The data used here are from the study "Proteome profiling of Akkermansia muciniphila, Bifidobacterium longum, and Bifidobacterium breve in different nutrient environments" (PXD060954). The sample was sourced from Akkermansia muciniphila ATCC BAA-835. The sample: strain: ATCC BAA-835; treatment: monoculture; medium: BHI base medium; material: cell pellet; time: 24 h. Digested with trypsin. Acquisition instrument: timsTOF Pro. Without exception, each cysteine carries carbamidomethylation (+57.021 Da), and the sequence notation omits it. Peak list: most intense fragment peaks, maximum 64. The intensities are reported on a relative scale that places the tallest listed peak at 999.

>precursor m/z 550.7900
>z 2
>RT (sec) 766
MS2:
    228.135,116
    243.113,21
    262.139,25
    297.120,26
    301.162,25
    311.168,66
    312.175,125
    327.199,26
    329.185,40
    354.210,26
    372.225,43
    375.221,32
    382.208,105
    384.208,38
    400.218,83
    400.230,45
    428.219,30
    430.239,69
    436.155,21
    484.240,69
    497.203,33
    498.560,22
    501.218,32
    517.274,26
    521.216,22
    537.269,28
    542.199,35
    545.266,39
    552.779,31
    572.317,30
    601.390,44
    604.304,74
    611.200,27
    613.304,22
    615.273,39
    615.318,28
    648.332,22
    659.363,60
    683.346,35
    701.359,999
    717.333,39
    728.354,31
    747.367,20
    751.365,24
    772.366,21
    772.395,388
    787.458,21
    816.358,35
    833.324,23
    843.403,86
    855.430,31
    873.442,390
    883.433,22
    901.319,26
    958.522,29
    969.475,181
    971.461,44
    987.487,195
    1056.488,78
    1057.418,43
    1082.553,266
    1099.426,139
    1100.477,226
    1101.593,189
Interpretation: INTAPSSPWK
Conf.: very high
Mods: none
Chemical formula: C50H77N13O15
Theoretical neutral mass: 1099.5662 Da
Mass error: -0.7 ppm
Intensity explained: 55%
Neutral mass: 1099.565 Da
Order taken from the database: P8-K10
Ions assigned:
  228.14 b2
  311.17 b3-H2O
  329.19 b3
  372.23 a4
  382.21 b4-H2O
  400.22 b4
  428.22 y8-H2O++
  430.24 y3
  517.27 y4
  604.30 y5
  683.35 y6-H2O
  701.36 y6
  751.37 b8-NH3
  772.40 y7
  855.43 y8-H2O
  873.44 y8
  969.48 y9-H2O
  987.49 y9